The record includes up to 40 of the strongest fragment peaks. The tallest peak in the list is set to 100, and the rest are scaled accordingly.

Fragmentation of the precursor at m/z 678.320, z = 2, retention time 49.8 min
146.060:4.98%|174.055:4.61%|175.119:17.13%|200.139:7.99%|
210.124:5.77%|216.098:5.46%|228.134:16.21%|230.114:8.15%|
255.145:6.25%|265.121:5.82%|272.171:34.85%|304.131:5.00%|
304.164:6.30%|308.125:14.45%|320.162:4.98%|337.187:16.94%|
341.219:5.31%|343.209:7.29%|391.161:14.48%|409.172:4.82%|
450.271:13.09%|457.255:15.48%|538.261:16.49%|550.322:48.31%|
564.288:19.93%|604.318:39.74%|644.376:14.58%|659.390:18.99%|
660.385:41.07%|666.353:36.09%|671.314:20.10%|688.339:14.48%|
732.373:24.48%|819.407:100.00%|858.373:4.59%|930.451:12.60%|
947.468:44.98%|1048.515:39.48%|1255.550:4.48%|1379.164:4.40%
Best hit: SGYTQSQFNAPR
Certainty: 0.99
Modified residues: none
Calculated monoisotopic mass: 1354.6266 Da
Share of listed intensity explained: 53%
Bonds covered: 9 of 11
Protein: Caprin-1 (Caprin1, Q5M9G3)
Residues: 647-658
Species: Rattus norvegicus
Precursor neutral mass: 1354.625 Da
Peptide ends: one end was not made by the enzyme
Order taken from the database: S1-Y3
Identified fragments: 175.119 -> y1; 216.098 -> internal QS; 230.114 -> internal TQ; 255.145 -> y2-NH3; 272.171 -> y2; 308.125 -> b3; 343.209 -> y3; 391.161 -> b4-H2O; 409.172 -> b4; 457.255 -> y4; 604.318 -> y5; 732.373 -> y6; 819.407 -> y7; 930.451 -> y8-NH3; 947.468 -> y8; 1048.515 -> y9

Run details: The sample comes from Rattus norvegicus. Recorded for this sample: material: beta cell line (insulinoma cells); extract: anti-FLAG co-immunoprecipitate, on-bead tryptic digest. Protein digestion was performed with trypsin. Spectra from Q Exactive, fragmentation method HCD.